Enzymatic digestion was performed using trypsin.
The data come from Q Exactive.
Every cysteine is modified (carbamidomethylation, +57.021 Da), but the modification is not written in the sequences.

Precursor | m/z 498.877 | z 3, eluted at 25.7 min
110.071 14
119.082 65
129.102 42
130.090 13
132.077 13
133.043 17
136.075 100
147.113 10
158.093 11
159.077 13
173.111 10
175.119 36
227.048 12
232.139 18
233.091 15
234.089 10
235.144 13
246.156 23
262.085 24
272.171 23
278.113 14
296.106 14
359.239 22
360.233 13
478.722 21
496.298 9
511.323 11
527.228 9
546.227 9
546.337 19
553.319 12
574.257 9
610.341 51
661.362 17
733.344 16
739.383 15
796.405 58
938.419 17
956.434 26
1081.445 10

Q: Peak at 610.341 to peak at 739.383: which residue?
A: The match is glutamate (E): gap 129.042, residue mass 129.043.

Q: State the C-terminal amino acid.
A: It is arginine (R).

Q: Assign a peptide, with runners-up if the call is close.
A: TCYNCGEGGHIAR
Certainty: secure
Other candidates: none close

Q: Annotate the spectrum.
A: 175.119 -> y1 | 246.156 -> y2 | 359.239 -> y3 | 496.298 -> y4 | 553.319 -> y5 | 610.341 -> y6 | 739.383 -> y7 | 796.405 -> y8 | 956.434 -> y9 | 478.722 -> y9++ | 262.085 -> b2 | 158.093 -> y1-NH3 | 938.419 -> y9-H2O | 527.228 -> y10-NH3++ | 234.089 -> a2 | 278.113 -> int. YN | 110.071 -> imm(H) | 133.043 -> imm(C(cam)) | 136.075 -> imm(Y)

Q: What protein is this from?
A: Uncharacterized protein (LOC112283522, A0A2K1KGT1, Physcomitrium patens), residues 141 to 153.

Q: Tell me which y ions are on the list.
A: y1, y2, y3, y4, y5, y6, y7, y8 and y9.

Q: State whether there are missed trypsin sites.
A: The peptide contains none.

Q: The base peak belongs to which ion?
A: The peak at m/z 136.075 comes from imm(Y), that is, the immonium ion of tyrosine.